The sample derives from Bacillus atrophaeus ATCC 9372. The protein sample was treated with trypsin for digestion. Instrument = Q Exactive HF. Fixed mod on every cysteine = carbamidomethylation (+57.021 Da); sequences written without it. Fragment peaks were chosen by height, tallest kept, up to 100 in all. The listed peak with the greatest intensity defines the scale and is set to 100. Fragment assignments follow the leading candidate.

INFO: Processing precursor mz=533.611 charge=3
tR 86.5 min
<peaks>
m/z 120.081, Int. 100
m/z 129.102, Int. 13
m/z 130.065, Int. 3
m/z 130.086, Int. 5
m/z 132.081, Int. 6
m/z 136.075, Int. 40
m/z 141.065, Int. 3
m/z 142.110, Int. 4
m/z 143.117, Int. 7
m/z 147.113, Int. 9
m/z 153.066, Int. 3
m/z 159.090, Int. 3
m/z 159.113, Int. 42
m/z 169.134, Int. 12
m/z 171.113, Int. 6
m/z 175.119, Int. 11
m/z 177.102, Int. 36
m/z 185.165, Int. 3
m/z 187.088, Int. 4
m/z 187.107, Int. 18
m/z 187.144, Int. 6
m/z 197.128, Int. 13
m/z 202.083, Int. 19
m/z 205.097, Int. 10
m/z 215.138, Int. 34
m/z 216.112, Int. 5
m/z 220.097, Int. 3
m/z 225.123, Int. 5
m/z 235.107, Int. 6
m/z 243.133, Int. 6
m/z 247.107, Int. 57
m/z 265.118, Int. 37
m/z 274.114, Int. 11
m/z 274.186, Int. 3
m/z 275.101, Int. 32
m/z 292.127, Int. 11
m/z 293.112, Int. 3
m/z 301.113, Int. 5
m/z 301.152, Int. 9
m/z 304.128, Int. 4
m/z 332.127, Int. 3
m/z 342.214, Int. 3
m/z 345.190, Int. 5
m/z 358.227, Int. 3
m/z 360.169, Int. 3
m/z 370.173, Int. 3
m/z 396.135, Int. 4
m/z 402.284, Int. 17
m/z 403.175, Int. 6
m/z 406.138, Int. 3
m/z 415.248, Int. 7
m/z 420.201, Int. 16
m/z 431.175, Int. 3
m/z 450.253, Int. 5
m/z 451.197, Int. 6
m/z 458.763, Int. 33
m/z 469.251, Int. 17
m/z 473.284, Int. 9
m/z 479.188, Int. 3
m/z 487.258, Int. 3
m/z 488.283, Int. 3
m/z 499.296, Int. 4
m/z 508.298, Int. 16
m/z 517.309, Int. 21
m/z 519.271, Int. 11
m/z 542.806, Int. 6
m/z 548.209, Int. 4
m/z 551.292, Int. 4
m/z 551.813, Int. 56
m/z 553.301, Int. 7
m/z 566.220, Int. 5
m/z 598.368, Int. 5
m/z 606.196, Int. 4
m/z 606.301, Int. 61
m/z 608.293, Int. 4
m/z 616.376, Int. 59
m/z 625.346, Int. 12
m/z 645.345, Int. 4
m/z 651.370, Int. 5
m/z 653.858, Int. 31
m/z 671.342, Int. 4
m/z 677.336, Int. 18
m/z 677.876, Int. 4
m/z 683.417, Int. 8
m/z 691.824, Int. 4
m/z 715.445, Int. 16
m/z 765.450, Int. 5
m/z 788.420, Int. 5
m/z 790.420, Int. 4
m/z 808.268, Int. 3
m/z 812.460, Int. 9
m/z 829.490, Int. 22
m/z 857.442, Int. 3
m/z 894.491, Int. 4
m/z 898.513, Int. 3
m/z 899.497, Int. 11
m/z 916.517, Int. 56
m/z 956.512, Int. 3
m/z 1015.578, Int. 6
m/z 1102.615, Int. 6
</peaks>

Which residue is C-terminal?
K (lysine).

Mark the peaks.
120.081 = imm(F), 616.376 = y5, 916.517 = y8, 551.813 = y10^2, 159.113 = internal SV-CO, 136.075 = imm(Y), 265.118 = a2, 177.102 = internal GF-CO, 458.763 = y8^2, 275.101 = b2-H2O, 653.858 = y12^2, 829.490 = y7, 517.309 = y4, 202.083 = internal SN, 187.107 = internal SV, 402.284 = y3, 508.298 = y9^2, 715.445 = y6, 129.102 = y1-H2O, 625.346 = y11^2, 292.127 = internal GFS, 899.497 = y8-NH3, 205.097 = internal GF, 147.113 = y1, 812.460 = y7-NH3, 301.152 = internal VSN, 415.248 = y7^2, 1015.578 = y9, 235.107 = internal FS, 1102.615 = y10, 542.806 = y10-H2O^2, 566.220 = b5-H2O, 130.086 = y1-NH3, 450.253 = y8-NH3^2, 598.368 = y5-H2O, 645.345 = y12-NH3^2, 499.296 = y4-H2O, 332.127 = b3-H2O, 293.112 = b2, 358.227 = y6^2, 479.188 = b4-H2O, 898.513 = y8-H2O

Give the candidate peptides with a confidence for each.
EYGFSVSNVVDRVK 99%

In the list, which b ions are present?
b2.